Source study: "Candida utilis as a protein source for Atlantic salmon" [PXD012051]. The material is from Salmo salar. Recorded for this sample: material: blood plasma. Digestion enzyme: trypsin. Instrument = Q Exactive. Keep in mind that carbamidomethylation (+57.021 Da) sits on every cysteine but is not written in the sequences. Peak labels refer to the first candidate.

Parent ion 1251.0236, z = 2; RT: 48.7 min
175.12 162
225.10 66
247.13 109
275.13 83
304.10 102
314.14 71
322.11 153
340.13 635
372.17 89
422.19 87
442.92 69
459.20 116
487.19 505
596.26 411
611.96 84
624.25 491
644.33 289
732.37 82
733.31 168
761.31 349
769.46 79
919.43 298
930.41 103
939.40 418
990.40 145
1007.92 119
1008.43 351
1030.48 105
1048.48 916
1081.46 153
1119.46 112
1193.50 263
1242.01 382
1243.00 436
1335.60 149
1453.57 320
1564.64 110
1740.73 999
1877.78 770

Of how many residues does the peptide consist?
21 residues long.

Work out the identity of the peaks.
175.12 -> y1 +R, 644.33 -> y4 +PWW, 919.43 -> y7 +STS, 1048.48 -> y8 +E, 1335.60 -> y11 +ATD, 1740.73 -> y15, 1877.78 -> y16 +H, 939.40 -> y16 2+, 1007.92 -> y17 2+ +H, 1081.46 -> y18 2+ +F, 1193.50 -> y20 2+ +SH, 340.13 -> b3 +DSH, 487.19 -> b4 +F, 624.25 -> b5 +H, 761.31 -> b6 +H, 1453.57 -> b13, 1030.48 -> y8-H2O, 930.41 -> y16-H2O 2+, 322.11 -> b3-H2O, 459.20 -> a4, 596.26 -> a5, 733.31 -> a6, 1242.01 -> precursor-H2O 2+, 225.10 -> internal SH, 247.13 -> internal HH-CO, 275.13 -> internal HH, 372.17 -> internal SHF, 422.19 -> internal HFH

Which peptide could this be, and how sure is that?
* DSHFHHGSCTATDESTSPWWR [0.99]